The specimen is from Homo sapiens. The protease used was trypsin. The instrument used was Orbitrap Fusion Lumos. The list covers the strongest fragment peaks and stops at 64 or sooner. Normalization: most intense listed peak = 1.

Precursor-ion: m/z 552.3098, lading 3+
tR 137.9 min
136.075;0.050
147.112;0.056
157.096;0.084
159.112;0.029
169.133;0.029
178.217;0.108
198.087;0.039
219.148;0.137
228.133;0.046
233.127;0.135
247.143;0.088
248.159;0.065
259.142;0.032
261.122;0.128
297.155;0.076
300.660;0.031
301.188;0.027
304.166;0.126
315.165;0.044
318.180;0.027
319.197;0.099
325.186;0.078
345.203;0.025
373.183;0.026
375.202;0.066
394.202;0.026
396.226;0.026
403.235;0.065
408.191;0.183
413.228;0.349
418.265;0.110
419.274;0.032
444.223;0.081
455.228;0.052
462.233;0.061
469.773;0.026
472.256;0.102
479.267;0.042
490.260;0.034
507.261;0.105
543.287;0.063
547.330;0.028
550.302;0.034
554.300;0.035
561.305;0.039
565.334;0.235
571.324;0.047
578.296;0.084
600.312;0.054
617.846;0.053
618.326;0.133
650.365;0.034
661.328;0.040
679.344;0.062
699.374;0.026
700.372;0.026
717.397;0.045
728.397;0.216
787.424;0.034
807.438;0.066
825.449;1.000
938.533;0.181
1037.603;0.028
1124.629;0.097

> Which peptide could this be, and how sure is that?
GVFVQSVLPYFVATK
Confidence: very high, 99%
Could also be: nothing close

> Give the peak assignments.
136.075 is Y immonium, 147.112 is y(1), 157.096 is b(2), 219.148 is internal-VF-CO, 228.133 is internal-VQ, 233.127 is internal-PY-CO, 247.143 is internal-VF, 248.159 is y(2), 261.122 is internal-PY, 297.155 is internal-VQS-H2O, 301.188 is y(3)-H2O, 304.166 is b(3), 315.165 is internal-VQS, 318.180 is internal-FVA, 319.197 is y(3), 375.202 is internal-FVQ, 403.235 is b(4), 408.191 is internal-PYF, 413.228 is y(7) 2+, 418.265 is y(4), 462.233 is internal-FVQS, 469.773 is y(8) 2+, 507.261 is internal-PYFV, 565.334 is y(5), 578.296 is internal-PYFVA, 600.312 is b(6)-H2O, 617.846 is y(11)-H2O 2+, 618.326 is b(6), 679.344 is internal-PYFVAT, 699.374 is b(7)-H2O, 700.372 is b(7)-NH3, 717.397 is b(7), 728.397 is y(6), 807.438 is y(7)-H2O, 825.449 is y(7), 938.533 is y(8), 1037.603 is y(9), 1124.629 is y(10)

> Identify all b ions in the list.
b2, b3, b4, b6 and b7.

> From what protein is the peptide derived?
Very-long-chain 3-oxoacyl-CoA reductase (HSD17B12, Q53GQ0), residues 224 to 238.

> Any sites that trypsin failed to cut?
Zero missed sites.